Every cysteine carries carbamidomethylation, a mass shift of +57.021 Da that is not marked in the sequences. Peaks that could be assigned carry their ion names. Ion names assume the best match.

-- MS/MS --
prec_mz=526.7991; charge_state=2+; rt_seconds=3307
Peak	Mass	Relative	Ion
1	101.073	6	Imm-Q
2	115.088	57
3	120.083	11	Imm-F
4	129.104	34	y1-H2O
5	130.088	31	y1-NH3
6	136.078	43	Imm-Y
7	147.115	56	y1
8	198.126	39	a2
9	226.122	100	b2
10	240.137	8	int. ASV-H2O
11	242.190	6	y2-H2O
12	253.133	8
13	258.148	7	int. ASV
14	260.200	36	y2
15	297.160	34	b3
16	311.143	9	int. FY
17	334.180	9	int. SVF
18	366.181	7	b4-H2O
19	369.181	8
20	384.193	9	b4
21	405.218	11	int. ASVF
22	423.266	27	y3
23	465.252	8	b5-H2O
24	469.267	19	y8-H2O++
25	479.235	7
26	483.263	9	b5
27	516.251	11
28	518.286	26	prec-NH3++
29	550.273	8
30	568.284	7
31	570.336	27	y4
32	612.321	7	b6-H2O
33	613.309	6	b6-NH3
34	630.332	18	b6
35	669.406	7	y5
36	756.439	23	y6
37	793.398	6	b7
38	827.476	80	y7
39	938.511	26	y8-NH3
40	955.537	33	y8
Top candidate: PQASVFYLK
How sure: 99%
Formula: C51H77N11O13 | Share of listed intensity explained: 88% | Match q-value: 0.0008 | Precursor neutral mass: 1051.584 Da

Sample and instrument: Sample details: material: bacterial cells; medium: meat simulation medium; time: exponential growth phase. Proteins were digested with trypsin. Instrument = Q Exactive HF-X; fragmentation = HCD.